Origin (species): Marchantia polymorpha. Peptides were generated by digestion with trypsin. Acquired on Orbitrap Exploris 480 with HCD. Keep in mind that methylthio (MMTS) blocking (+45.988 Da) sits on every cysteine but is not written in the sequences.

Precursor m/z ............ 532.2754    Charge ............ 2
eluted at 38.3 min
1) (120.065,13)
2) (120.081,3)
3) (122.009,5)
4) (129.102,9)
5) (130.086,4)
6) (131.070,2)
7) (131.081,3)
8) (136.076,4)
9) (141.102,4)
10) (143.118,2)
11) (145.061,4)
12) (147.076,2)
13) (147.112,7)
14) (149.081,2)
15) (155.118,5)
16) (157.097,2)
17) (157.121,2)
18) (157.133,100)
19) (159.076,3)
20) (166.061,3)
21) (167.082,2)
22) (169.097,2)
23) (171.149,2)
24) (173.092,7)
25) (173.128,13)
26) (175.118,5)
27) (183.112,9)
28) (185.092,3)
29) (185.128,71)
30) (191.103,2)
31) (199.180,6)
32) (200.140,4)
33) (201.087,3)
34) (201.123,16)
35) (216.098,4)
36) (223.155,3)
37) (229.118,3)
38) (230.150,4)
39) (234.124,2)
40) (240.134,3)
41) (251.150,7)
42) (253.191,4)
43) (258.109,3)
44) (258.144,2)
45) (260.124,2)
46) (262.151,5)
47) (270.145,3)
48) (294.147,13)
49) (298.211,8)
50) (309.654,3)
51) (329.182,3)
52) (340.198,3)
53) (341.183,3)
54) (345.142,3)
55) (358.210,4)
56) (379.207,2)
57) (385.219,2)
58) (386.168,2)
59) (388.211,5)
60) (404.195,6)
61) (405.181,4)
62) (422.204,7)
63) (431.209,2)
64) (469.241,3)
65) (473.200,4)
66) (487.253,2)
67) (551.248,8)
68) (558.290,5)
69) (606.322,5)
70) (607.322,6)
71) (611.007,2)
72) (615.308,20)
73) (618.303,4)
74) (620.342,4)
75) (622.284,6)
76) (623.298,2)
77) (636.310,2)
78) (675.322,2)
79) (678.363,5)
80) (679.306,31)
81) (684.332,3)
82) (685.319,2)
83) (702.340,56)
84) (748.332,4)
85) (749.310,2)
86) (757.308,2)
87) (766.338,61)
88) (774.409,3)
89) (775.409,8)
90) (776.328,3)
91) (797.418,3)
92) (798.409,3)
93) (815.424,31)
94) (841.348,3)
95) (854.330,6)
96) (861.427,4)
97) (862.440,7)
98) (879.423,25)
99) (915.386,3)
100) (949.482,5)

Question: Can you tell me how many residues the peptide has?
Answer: Its length is 10 residues.

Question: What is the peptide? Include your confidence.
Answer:
1. ALLSGAEQM[Oxidation]K, 99%

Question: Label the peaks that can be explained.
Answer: {"129.102": "y1-H2O+", "130.086": "y1-NH3+", "145.061": "int SG", "147.112": "y1+", "157.133": "a2+", "173.092": "int AE-CO", "173.128": "int LS-CO", "183.112": "int LS-H2O", "185.128": "b2+", "201.087": "int AE", "201.123": "int LS", "216.098": "int SGA", "230.150": "y2-CH4SO+", "240.134": "int LSG-H2O", "258.109": "int EQ", "258.144": "int LSG", "294.147": "y2+", "298.211": "b3+", "329.182": "int LSGA", "345.142": "int SGAE", "358.210": "y3-CH4SO+", "386.168": "int GAEQ", "404.195": "y3-H2O+", "405.181": "y3-NH3+", "422.204": "y3+", "431.209": "y8-H2O++", "487.253": "y4-CH4SO+", "551.248": "y4+", "558.290": "y5-CH4SO+", "615.308": "y6-CH4SO+", "622.284": "y5+", "679.306": "y6+", "702.340": "y7-CH4SO+", "748.332": "y7-H2O+", "749.310": "y7-NH3+", "766.338": "y7+", "815.424": "y8-CH4SO+", "879.423": "y8+"}

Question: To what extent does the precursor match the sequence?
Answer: Taking 532.2762 as the calculated m/z, the error equals -1.6 ppm.